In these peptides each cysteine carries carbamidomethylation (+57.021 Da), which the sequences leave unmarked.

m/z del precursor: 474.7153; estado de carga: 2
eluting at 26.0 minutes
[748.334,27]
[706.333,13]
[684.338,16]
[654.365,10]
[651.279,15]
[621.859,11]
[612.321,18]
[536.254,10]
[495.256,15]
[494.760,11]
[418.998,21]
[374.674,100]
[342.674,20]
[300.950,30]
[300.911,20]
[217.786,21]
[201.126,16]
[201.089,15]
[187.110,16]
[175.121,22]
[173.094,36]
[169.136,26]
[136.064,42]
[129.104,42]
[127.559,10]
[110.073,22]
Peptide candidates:
1. AEPDVM(+15.99)DR: 0.98
Formula: C37H61N11O16S; Intensity explained: 43%; Bond coverage: 4 of 7; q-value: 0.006; From protein: Cation-translocating P-type ATPase (MX635_01155, A0A2R8A326); Position in protein: 730-737; Organism: Carnobacterium divergens; Observed mass: 947.416 Da; Order not fixed by the main ion series: A1-E2, V5-D7
Peak assignments:
ion	m/z
a2	173.094
y1	175.121
b2	201.089
y6-CH4SO 2+	342.674
y6 2+	374.674
y4	536.254
y5	651.279
y6-CH4SO	684.338
y6	748.334

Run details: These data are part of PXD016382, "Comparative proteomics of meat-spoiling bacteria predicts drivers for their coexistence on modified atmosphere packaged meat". Sample details: material: bacterial cells; medium: meat simulation medium; time: exponential growth phase. Enzyme: trypsin. The instrument was Q Exactive HF-X, and the fragmentation method was HCD.